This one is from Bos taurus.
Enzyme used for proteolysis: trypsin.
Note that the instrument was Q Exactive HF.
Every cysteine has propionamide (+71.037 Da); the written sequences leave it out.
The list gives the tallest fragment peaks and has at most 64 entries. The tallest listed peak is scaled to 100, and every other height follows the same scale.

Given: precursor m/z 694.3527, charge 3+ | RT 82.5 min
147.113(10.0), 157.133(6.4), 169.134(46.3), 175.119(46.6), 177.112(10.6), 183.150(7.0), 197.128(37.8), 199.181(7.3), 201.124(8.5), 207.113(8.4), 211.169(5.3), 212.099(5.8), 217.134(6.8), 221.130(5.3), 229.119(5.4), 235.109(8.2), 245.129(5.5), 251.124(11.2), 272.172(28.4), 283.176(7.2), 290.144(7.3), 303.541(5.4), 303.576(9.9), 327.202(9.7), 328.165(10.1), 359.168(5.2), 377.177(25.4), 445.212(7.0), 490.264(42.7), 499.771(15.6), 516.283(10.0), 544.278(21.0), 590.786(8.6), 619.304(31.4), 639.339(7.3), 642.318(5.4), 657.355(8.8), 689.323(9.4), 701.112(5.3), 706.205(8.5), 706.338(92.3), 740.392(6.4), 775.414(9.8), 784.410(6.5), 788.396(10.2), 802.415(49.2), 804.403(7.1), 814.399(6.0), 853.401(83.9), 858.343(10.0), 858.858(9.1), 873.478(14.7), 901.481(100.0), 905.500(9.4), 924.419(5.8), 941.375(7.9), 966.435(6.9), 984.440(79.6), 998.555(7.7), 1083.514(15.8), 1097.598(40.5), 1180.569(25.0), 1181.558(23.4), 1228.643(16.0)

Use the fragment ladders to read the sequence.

The 3+ precursor ion, m/z 694.3527, has neutral mass 2080.036 Da.

y ladder, starting at 19.018 for water plus a proton, read from the C-terminus:
y1 175.119: +156.101 = R
y2 290.144: +115.025 = D
y3 377.177: +87.033 = S
y4 490.264: +113.087 = L/I
y5 619.304: +129.040 = E
y6 706.338: +87.034 = S
y7 853.401: +147.063 = F
y8 984.440: +131.039 = M
y9 1083.514: +99.074 = V
y10 1180.569: +97.055 = P
End of the y ladder to MH+: 900.47 = an unresolved gap

b ladder (N-terminus first), start = proton (1.007):
b 639.339: +638.332 = an unresolved gap
b 802.415: +163.076 = Y
b 901.481: +99.066 = V
b 1097.598: +196.117 = tentatively P + V, order unknown
b 1228.643: +131.045 = M

What the steps support is <638.332>YVPVMFSELSDR; they leave the rest open. Leu and Ile weigh the same, so both are written L.

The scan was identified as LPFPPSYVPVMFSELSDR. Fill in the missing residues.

638.332 Da is LPFPPS, whose residues add up to 638.343.
Calculated mass 2080.034 Da; observed 2080.036 Da.

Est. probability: 99%
Annotated peaks:
169.13 int. VP-CO
175.12 y1
183.15 a2
197.13 int. VP
201.12 int. LS
207.11 int. FS-CO
217.13 int. PF-CO
235.11 int. FS
245.13 int. PF
290.14 y2
359.17 y3-H2O
377.18 y3
490.26 y4
544.28 int. PPSYV
590.79 y10 2+
619.30 y5
639.34 b6
689.32 y6-NH3
706.34 y6
784.41 b7-H2O
802.42 b7
853.40 y7
901.48 b8
966.44 y8-H2O
984.44 y8
1083.51 y9
1097.60 b10
1180.57 y10
1228.64 b11